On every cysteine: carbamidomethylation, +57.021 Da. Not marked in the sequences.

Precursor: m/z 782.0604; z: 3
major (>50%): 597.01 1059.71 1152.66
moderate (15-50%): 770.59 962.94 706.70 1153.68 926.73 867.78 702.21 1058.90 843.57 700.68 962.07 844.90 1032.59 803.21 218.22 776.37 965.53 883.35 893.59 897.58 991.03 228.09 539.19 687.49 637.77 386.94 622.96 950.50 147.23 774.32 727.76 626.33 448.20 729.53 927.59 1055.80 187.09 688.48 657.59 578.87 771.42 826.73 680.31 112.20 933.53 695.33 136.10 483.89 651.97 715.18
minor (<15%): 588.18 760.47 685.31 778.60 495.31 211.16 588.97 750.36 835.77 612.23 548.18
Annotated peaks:
136.10 imm(Y)
147.23 y1
211.16 b2-NH3
218.22 y2
228.09 b2
448.20 y4
578.87 b16^3
597.01 b11^2
702.21 b13^2
706.70 y19^3
776.37 precursor-H2O^3
803.21 b15^2
826.73 y14^2
867.78 b16^2
883.35 y15^2
926.73 y16^2
962.07 y17^2
1058.90 y19^2
1152.66 y10
1153.68 y10+i
Likeliest peptide: VQGHASLLRDDPLMAEYTEAK, 0.99
Elemental formula: C101H162N28O34S
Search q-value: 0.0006
Precursor neutral mass: 2343.159 Da
Order taken from the database: V1-Q2, G3-H4, L8-D11, P12-L13, M14-A15, T18-E19

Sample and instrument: This sample is of Methylorubrum extorquens PA1 origin. Protease used: trypsin. Acquisition details: instrument Orbitrap Fusion, fragmentation HCD. Low-resolution MS/MS; allow 0.5 m/z on fragment masses.